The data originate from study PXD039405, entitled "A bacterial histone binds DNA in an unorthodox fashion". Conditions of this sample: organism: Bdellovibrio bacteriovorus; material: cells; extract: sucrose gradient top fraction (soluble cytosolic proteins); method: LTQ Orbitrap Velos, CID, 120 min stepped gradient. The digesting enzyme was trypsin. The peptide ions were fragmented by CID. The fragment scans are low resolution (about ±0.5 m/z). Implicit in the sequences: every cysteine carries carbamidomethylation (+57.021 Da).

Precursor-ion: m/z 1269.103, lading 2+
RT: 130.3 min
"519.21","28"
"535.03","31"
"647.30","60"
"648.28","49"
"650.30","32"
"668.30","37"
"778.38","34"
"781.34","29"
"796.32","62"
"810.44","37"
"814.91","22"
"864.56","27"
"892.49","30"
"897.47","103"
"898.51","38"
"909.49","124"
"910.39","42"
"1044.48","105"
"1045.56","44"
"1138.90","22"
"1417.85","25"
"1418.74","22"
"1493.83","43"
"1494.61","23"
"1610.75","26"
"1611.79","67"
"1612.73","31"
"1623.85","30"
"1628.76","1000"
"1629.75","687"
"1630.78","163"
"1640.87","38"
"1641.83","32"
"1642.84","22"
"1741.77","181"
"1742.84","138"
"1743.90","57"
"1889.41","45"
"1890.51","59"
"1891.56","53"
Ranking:
1. MLQEFFLPNCNVFSYGQVESK (confidence 0.90)
Modifications: only the fixed ones; Elemental formula: C115H169N27O34S2; Monoisotopic mass: 2536.1767 Da; Organism: Bdellovibrio bacteriovorus; Residues the ladder does not order: M1-F6, P8-N9, C10-V12, G16-K21
Peaks accounted for:
mz,ion
647.30,y6
778.38,b6-H2O
796.32,b6
810.44,y7
814.91,y14^2+
892.49,b7-NH3
897.47,y8
898.51,y8 M+1
909.49,b7
910.39,b7 M+1
1044.48,y9
1045.56,y9 M+1
1417.85,y12
1418.74,y12 M+1
1493.83,b12
1610.75,y14-H2O
1611.79,y14-NH3
1612.73,y14-NH3 M+1
1623.85,b13-NH3
1628.76,y14
1629.75,y14 M+1
1640.87,b13
1641.83,b13 M+1
1741.77,y15
1742.84,y15 M+1